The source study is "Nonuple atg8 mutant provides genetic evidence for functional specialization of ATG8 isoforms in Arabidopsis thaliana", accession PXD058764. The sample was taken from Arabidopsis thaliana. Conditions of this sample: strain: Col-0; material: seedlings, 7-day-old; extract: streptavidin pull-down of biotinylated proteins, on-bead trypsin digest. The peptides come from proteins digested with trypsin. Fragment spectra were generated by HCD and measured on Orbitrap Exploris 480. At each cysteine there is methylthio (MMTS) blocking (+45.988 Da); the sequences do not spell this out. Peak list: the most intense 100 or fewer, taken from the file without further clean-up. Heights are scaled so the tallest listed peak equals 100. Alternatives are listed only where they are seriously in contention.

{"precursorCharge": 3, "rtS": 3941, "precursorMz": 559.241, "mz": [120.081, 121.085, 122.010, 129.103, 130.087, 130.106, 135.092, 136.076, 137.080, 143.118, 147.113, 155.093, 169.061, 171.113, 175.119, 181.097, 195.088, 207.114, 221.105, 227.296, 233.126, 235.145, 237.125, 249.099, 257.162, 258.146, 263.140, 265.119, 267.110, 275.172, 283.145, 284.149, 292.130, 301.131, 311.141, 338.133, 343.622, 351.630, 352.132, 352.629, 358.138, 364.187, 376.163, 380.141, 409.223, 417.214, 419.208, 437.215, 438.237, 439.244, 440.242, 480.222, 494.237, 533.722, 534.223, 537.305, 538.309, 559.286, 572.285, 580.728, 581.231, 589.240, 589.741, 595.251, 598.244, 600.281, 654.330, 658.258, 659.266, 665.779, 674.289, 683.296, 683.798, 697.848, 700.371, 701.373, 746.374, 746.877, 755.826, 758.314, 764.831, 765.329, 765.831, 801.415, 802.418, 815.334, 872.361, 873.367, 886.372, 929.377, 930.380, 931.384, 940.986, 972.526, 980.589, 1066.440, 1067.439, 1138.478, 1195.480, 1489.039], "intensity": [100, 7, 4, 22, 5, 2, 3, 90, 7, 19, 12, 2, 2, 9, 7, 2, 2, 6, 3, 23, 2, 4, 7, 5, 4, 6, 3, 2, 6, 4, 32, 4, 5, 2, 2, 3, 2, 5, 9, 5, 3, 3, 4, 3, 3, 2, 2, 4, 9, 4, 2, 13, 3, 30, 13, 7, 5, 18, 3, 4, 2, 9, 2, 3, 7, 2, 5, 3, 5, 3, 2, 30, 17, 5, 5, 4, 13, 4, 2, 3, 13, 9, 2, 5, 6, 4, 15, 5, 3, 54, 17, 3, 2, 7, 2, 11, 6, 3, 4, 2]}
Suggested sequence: FYGIEHGGGYDSW[Dioxidation]R (fairly confident, 90%)
Elemental formula: C76H98N20O24
Calculated monoisotopic mass: 1674.7063 Da
Explained intensity: 65%
Bonds covered: 11 of 13
Annotated peaks: 175.119 [y1], 480.222 [y3], 595.251 [y4], 758.314 [y5], 815.334 [y6], 872.361 [y7], 929.377 [y8], 1066.440 [y9], 533.722 [y9²⁺], 1195.480 [y10], 598.244 [y10²⁺], 683.296 [y12²⁺], 764.831 [y13²⁺], 311.141 [b2], 376.163 [y2-NH3], 589.240 [y10-H2O²⁺], 674.289 [y12-H2O²⁺], 755.826 [y13-H2O²⁺], 283.145 [a2], 143.118 [internal GI-CO], 171.113 [internal GI], 195.088 [internal HG], 249.099 [internal EH-H2O], 267.110 [internal EH], 437.215 [internal GIEH], 120.081 [imm. F], 136.076 [imm. Y], 121.085 [imm. F iso1], 137.080 [imm. Y iso1], 284.149 [a2 iso1], 534.223 [y9²⁺ iso1], 589.741 [y10-H2O²⁺ iso1], 683.798 [y12²⁺ iso1], 765.329 [y13²⁺ iso1], 765.831 [y13²⁺ iso2], 873.367 [y7 iso1], 930.380 [y8 iso1], 931.384 [y8 iso2], 1067.439 [y9 iso1]